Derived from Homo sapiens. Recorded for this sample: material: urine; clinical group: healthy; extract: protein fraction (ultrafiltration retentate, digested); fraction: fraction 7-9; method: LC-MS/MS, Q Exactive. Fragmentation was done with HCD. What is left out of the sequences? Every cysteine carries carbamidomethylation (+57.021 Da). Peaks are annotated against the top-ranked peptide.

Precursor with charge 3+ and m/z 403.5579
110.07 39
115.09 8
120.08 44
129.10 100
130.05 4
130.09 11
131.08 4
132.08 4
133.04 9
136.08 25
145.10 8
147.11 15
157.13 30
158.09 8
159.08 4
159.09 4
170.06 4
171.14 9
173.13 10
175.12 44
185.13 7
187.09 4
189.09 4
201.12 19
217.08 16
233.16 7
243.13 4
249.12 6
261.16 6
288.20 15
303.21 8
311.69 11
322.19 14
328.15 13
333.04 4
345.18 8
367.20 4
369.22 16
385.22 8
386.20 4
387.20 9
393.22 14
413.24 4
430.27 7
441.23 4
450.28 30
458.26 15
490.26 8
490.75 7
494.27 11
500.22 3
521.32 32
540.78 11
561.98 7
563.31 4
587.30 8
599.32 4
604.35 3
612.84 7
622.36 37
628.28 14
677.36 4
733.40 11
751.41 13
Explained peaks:
ion	m/z
y1 +K	147.11
y2 +R	303.21
y3 +F	450.28
y4 +A	521.32
y4++	261.16
y5 +T	622.36
y5++	311.69
y6 +E	751.41
y8++ +DL	490.26
y9++ +T	540.78
b3 +KTD	345.18
b4 +L	458.26
b5 +E	587.30
y1-H2O	129.10
y1-NH3	130.09
y5-H2O	604.35
y6-H2O	733.40
y6-H2O++	367.20
b3-NH3	328.15
b4-NH3	441.23
a4	430.27
Imm-F	120.08
Possible sequences:
1) KTDLETAFRK - 0.99
Mods: none; Elemental formula: C53H89N15O17; Precursor error: -3.5 ppm; Matched intensity: 48%; Backbone bonds with an ion: 9 of 9; Organism: Homo sapiens; Measured neutral mass: 1207.652 Da